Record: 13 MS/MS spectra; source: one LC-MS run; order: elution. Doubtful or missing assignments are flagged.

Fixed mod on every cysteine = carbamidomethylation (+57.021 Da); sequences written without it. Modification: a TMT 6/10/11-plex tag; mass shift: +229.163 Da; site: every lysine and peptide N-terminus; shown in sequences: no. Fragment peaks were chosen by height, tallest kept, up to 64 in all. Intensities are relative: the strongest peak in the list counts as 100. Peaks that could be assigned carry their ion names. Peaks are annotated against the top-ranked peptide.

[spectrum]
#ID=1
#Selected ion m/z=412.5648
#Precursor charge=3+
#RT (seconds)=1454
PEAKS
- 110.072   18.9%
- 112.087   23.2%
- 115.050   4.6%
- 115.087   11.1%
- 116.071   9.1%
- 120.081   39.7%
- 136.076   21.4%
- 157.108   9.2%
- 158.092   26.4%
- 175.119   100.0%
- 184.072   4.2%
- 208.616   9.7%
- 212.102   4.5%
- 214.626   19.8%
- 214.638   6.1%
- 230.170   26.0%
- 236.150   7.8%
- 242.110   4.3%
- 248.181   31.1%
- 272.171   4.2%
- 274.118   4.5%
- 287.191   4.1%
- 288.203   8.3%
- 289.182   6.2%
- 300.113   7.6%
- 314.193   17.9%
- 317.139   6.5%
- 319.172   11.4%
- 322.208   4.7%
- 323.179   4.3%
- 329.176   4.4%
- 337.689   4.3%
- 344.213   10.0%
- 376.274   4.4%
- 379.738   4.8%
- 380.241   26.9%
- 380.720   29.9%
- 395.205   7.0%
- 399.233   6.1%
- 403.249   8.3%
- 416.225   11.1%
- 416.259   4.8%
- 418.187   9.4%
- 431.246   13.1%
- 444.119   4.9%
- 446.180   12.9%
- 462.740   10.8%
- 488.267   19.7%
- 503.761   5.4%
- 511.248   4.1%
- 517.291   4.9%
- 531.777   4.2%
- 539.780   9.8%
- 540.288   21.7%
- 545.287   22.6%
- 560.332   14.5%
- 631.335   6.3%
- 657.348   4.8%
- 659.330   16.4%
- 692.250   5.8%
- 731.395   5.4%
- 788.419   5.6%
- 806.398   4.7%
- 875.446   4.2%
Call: unknown

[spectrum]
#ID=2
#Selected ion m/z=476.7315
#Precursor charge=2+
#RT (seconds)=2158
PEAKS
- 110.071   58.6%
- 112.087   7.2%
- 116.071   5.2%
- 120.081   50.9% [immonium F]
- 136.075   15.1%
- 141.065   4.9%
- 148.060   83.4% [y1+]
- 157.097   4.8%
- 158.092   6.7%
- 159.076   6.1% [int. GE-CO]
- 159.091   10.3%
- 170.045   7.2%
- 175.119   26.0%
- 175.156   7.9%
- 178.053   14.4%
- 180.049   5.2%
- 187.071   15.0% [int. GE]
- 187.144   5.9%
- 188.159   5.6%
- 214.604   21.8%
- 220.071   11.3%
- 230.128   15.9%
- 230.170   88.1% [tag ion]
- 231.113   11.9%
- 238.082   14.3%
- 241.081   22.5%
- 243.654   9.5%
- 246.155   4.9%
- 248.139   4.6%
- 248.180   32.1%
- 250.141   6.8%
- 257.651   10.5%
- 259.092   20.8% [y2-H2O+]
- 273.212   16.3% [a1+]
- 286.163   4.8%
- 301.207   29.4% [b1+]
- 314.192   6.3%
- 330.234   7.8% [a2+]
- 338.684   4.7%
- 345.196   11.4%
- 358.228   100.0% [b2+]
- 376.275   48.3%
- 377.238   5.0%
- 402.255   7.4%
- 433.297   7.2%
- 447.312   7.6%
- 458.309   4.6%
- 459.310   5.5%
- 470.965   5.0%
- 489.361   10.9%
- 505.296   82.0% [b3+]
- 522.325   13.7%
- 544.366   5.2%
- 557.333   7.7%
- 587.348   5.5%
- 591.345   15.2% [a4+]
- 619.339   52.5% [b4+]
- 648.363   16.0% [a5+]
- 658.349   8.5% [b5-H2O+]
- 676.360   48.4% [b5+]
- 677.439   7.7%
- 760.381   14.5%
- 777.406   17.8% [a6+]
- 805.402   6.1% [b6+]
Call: AGFNGEE
Assignment confidence: 0.85

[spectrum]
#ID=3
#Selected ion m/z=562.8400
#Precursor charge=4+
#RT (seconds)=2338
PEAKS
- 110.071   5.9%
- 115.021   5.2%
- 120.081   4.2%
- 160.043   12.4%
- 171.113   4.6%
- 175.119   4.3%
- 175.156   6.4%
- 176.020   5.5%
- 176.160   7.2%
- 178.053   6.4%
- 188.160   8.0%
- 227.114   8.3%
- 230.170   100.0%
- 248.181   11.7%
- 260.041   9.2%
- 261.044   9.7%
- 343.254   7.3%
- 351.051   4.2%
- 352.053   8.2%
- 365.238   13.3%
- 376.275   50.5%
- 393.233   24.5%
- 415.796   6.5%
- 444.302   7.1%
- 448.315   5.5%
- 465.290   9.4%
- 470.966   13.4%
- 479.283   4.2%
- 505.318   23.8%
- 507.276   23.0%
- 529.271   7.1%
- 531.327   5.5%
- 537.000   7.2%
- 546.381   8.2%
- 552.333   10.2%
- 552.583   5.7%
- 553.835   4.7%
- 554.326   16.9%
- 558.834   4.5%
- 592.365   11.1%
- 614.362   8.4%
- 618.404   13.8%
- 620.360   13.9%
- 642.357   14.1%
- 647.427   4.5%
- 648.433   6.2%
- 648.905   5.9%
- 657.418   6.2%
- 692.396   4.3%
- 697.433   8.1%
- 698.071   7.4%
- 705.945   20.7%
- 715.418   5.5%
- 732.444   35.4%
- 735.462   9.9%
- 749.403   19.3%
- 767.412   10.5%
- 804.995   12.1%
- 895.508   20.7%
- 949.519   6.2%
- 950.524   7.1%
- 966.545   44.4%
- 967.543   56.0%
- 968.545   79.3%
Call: unknown

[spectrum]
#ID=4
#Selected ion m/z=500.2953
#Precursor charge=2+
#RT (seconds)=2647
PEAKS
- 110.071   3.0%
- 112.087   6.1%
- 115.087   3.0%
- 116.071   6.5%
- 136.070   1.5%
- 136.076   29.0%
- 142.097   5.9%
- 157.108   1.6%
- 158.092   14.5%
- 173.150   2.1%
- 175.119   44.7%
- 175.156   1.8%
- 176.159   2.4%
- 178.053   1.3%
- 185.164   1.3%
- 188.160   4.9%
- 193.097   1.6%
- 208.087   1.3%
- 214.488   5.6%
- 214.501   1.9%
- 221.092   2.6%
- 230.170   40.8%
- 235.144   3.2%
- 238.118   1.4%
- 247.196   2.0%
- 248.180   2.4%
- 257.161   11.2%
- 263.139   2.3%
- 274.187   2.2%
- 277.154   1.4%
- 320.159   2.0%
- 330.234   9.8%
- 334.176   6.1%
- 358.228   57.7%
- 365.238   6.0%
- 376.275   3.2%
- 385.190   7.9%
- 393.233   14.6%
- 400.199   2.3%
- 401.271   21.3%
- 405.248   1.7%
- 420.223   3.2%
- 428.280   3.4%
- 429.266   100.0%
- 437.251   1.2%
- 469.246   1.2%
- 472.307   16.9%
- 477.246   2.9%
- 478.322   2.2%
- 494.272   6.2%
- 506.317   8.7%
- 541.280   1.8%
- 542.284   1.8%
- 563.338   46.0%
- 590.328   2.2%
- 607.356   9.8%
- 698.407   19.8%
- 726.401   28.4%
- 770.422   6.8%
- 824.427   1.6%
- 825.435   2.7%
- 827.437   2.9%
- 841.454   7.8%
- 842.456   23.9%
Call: no confident match

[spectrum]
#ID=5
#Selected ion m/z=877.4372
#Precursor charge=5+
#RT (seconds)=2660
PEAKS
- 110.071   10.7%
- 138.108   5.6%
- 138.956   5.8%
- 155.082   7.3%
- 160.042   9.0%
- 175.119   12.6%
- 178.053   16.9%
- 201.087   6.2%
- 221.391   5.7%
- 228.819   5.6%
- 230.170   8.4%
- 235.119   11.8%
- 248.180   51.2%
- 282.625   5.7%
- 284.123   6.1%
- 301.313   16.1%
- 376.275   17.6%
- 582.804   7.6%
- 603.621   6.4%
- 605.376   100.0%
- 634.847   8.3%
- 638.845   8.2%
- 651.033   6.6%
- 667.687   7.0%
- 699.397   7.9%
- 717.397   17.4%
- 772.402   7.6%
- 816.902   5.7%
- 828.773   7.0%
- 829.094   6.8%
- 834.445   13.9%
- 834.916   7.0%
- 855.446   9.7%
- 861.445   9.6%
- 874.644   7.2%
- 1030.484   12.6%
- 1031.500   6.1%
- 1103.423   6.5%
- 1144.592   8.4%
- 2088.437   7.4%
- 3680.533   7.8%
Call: unknown

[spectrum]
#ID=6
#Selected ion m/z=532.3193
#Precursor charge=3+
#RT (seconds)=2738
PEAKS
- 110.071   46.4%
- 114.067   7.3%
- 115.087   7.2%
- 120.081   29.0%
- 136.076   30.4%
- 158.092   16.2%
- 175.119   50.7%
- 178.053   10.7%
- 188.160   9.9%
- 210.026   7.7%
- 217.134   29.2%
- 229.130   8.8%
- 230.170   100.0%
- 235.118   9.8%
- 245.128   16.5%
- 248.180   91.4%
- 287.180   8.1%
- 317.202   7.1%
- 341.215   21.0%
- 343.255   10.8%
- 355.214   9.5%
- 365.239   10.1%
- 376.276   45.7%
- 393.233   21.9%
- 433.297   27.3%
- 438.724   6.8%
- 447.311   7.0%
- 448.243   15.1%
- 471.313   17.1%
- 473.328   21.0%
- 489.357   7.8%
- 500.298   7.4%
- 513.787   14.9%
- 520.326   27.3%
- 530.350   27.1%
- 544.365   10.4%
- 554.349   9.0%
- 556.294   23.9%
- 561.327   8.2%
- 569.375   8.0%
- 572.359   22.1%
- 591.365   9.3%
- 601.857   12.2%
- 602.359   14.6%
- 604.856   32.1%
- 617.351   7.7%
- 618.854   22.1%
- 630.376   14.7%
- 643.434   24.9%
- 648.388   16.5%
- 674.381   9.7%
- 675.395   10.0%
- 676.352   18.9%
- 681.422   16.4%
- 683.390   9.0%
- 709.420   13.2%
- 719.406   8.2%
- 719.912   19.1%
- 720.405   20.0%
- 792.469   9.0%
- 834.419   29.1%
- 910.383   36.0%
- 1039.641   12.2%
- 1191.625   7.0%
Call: not identified

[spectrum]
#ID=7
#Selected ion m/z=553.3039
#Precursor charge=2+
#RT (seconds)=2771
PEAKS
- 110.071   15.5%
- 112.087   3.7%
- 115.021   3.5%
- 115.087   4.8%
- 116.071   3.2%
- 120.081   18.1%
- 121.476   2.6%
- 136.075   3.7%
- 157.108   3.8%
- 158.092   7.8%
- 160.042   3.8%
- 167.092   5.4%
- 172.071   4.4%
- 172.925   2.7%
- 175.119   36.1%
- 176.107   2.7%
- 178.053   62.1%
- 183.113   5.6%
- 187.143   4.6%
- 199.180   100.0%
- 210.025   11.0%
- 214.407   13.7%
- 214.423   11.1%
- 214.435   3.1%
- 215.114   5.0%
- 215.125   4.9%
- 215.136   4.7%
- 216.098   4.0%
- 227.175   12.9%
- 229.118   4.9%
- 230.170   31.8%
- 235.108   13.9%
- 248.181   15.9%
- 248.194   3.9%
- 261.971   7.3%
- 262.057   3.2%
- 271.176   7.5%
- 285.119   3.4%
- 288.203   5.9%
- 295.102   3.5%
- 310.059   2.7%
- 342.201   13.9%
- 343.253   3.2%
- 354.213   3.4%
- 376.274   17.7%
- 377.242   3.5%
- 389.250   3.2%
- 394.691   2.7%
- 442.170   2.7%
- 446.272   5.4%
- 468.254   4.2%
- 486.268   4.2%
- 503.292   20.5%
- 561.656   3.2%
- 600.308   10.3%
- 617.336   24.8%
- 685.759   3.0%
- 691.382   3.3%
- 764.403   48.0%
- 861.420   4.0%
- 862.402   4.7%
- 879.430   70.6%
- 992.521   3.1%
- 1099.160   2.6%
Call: unassigned

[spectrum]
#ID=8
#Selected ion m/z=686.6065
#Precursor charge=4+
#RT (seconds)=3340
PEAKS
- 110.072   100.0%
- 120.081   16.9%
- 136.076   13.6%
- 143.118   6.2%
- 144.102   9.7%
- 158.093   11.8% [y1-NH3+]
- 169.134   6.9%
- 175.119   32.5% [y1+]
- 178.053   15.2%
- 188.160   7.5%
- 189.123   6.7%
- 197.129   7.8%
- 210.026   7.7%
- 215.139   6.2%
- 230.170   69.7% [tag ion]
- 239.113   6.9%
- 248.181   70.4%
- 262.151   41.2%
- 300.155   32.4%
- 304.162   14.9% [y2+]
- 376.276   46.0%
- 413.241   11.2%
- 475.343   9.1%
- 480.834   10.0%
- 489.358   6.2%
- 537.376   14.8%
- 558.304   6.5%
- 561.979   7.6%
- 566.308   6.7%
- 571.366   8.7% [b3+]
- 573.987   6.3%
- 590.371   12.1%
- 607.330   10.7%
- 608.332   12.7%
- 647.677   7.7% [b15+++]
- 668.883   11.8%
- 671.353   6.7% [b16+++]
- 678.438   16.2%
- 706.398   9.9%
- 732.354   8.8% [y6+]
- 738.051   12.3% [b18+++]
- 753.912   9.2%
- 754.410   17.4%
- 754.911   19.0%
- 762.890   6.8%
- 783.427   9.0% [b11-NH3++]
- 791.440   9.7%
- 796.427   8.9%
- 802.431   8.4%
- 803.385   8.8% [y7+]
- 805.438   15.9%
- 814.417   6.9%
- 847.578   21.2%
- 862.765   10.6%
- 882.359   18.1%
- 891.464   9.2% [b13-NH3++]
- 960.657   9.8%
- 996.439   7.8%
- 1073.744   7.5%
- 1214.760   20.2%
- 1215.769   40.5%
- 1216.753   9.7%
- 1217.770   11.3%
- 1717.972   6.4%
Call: LEVVVNERREEESAAAAEVEER
Assignment confidence: 0.50

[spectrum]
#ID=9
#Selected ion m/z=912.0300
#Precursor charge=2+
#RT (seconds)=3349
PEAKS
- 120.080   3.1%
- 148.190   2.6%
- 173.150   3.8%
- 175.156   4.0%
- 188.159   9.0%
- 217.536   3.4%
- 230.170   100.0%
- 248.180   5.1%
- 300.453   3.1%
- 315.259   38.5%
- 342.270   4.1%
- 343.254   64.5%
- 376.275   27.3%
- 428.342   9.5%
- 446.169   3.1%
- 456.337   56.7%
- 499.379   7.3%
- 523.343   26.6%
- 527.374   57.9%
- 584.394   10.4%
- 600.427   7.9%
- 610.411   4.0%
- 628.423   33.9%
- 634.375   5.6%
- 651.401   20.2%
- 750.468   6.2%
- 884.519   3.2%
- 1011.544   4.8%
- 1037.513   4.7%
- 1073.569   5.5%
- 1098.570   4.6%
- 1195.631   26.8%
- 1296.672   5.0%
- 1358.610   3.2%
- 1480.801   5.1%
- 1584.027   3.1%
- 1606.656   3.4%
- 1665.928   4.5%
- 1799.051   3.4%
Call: unknown

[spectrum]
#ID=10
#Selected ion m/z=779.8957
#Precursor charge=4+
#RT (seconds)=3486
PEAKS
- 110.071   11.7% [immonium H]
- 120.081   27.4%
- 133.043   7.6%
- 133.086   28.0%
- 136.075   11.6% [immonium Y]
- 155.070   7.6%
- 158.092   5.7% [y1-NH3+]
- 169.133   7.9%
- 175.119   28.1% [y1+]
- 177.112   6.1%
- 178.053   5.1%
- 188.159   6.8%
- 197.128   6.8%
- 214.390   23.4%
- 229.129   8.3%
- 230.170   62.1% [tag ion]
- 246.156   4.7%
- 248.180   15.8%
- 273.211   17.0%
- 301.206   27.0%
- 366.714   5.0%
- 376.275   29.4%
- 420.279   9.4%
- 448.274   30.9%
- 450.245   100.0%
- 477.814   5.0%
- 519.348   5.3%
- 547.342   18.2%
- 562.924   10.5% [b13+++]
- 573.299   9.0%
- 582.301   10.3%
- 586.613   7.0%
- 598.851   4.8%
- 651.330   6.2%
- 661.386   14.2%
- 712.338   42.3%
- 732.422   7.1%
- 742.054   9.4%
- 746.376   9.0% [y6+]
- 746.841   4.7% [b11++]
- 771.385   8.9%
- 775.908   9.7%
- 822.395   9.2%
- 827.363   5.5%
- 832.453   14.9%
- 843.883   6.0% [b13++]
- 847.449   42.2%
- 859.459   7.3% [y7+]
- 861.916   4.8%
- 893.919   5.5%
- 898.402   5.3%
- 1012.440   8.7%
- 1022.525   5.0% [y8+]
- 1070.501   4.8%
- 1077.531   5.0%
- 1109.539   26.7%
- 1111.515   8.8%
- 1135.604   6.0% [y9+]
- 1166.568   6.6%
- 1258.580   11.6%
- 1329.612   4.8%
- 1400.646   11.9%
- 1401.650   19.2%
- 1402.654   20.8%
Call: DEATDGEIREM(+15.99)HGVPVIYLSQLNER
Assignment confidence: 0.85
Probably mixed in: AFVNADFDGFAR (2+), giving 246.16 (y2+); 448.27 (b2+); 450.25 (y4+); 547.34 (b3+); 661.39 (b4+); 712.34 (y6+); 732.42 (b5+); 827.36 (y7+); 847.45 (b6+); 898.40 (y8+); 1012.44 (y9+); 1109.54 (b8+); 1111.52 (y10+); 1166.57 (b9+); 1258.58 (y11+)

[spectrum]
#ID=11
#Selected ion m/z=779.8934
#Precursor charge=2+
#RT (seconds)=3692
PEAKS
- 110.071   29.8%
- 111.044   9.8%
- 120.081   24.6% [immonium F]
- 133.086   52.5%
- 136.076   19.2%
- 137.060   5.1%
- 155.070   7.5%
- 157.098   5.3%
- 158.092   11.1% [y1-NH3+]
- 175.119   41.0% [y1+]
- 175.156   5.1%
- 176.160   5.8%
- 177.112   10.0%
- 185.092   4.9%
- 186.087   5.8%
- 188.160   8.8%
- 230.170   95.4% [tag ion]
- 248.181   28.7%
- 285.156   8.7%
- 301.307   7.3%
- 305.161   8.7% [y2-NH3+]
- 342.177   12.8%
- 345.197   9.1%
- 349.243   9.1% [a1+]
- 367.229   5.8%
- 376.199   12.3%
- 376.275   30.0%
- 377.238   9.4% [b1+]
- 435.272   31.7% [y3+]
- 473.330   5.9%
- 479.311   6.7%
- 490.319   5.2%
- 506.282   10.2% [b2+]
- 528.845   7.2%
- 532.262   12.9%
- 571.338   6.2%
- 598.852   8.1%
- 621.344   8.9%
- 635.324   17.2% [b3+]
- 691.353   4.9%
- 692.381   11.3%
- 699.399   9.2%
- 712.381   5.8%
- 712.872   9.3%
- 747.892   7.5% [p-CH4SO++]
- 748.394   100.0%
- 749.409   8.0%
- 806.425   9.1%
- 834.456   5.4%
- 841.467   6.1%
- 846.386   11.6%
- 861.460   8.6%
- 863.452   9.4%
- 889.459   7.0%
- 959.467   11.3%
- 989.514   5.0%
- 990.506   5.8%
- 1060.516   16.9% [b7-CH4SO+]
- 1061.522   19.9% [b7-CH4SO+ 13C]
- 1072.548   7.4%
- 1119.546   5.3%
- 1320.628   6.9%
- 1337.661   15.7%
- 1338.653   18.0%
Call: FEELNM(+15.99)DLFR
Assignment confidence: 0.65

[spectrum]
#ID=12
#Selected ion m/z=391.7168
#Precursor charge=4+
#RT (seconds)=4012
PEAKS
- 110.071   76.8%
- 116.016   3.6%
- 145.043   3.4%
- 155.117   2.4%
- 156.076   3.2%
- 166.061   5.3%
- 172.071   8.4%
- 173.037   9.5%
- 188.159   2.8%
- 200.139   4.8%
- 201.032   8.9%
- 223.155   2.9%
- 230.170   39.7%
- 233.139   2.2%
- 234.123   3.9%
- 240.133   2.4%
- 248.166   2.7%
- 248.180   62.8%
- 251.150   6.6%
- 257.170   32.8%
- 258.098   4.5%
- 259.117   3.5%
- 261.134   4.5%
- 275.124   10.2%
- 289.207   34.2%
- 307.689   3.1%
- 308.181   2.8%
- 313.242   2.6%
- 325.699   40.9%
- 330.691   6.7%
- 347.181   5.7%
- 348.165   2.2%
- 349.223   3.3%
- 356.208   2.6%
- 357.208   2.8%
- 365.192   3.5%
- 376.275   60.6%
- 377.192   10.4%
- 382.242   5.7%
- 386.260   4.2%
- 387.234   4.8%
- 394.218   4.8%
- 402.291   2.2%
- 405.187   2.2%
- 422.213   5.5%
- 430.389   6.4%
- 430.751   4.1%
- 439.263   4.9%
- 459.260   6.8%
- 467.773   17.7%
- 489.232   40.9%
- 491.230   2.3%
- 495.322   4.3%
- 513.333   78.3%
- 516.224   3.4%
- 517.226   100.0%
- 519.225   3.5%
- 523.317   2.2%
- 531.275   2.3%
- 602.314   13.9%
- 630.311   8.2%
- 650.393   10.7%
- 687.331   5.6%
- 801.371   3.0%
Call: not identified

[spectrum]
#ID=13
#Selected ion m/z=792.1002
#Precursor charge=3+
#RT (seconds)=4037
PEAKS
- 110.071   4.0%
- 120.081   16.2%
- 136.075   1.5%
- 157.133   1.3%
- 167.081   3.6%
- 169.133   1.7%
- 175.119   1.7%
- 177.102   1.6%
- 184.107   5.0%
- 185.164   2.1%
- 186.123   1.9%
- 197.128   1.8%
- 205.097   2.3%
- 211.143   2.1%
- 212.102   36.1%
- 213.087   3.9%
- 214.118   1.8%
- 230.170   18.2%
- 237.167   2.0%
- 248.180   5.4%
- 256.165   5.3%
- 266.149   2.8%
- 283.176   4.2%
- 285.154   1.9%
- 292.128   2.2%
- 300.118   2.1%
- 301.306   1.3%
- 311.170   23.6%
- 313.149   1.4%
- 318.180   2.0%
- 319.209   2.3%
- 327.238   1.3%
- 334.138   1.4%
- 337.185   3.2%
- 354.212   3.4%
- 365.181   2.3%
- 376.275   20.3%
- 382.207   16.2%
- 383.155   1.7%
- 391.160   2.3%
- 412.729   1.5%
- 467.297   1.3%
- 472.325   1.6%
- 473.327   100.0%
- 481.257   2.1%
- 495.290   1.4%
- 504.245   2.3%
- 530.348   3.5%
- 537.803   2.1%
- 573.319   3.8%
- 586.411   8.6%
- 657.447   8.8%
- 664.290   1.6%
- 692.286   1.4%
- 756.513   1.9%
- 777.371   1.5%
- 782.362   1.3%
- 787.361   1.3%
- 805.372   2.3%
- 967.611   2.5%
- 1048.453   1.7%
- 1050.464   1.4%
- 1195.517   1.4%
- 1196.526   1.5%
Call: no confident match

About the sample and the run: The sample was digested using trypsin.